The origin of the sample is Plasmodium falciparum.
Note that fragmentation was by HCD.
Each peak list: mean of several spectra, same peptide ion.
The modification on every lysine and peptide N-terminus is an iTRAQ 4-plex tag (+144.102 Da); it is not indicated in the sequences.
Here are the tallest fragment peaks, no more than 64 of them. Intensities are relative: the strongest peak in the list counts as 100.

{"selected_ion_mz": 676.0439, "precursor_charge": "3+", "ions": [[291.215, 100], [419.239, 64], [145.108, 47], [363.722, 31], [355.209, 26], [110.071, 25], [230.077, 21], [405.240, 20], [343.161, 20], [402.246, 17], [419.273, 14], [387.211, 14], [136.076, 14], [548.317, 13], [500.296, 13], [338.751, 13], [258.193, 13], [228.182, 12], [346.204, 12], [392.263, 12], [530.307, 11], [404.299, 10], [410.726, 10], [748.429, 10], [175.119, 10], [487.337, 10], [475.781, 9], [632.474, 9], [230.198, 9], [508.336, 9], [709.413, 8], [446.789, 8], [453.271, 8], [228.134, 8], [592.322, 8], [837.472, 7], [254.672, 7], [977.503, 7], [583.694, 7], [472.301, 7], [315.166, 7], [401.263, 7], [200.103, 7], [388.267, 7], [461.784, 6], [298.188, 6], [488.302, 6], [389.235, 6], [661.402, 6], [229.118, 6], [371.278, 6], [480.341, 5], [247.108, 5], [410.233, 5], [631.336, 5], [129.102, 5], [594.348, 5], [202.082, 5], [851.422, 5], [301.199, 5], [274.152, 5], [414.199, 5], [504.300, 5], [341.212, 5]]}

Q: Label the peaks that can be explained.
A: y1 291.22, b6++ 419.24, whole tag 145.11, b5++ 355.21, H immonium 110.07, ND internal 230.08, y2-NH3 402.25, y2 419.27, y3 548.32, b1 258.19, b5-H2O++ 346.20, y3-H2O 530.31, b6-NH3++ 410.73, y5 748.43, b7++ 475.78, a1 230.20, b3 508.34, b5 709.41, b6 837.47, b3++ 254.67, y7 977.50, y2-H2O 401.26, b4++ 298.19, y4 661.40, b2 371.28, a3 480.34, b6-H2O++ 410.23, b10-NH3++ 631.34, SN internal 202.08

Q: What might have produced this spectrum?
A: ILHSNQLVNDSLEQK
Posterior probability: 99%
Runners-up: none found

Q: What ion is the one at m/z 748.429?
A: Ion y5 is the peak at m/z 748.429: the last 5 residues (SLEQK), charge 1+.

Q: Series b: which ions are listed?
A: b1, b2, b3, b4, b5, b6 and b7.

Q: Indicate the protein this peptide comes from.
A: Reticulocyte-binding protein homolog 2a (RH2a, Q8IDX6), residues 2978 to 2992.

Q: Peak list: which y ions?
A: y1, y2, y3, y4, y5 and y7.